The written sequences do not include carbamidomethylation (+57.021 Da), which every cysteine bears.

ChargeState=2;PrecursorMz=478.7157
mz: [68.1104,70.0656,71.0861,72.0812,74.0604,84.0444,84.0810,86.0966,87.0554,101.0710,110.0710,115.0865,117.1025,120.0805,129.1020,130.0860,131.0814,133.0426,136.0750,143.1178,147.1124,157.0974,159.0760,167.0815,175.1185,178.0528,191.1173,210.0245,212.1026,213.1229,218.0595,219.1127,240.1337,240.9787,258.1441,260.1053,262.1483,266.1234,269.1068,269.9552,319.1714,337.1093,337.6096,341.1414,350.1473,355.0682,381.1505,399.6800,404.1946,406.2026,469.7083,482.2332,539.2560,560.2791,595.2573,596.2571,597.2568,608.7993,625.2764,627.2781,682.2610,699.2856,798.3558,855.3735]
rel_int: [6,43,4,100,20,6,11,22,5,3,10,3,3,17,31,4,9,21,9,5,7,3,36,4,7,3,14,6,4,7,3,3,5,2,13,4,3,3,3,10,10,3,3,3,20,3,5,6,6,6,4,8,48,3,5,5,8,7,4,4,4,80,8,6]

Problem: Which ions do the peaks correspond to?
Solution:
ion	m/z
imm(V)	72.0812
a1	74.0604
GV-CO internal	129.1020
a2	131.0814
imm(C(cam))	133.0426
imm(Y)	136.0750
GV internal	157.0974
b2	159.0760
y1	175.1185
CG internal	218.0595
b3-H2O	240.1337
b3	258.1441
VC internal	260.1053
y2	262.1483
y3	319.1714
y6-H2O++	341.1414
y6++	350.1473
y7++	399.6800
prec-H2O++	469.7083
y4	482.2332
y5	539.2560
y6-NH3	682.2610
y6	699.2856
y7	798.3558
y8	855.3735

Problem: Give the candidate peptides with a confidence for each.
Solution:
1. TGVCGYGSR	almost certain, 99%

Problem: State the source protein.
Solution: Zinc finger CCCH domain-containing protein 58 (At5g18550, Q6NPN3), residues 63 to 71; the same sequence is also encoded elsewhere (other genes: 1).

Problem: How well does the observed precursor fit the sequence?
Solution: The theoretical value, m/z 478.7164, yields a relative error of -1.4 ppm.

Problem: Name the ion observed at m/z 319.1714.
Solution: m/z 319.1714 is labelled y3, which refers to the last 3 residues (GSR), charge 1+.

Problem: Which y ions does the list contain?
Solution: y1, y2, y3, y4, y5, y6, y7 and y8.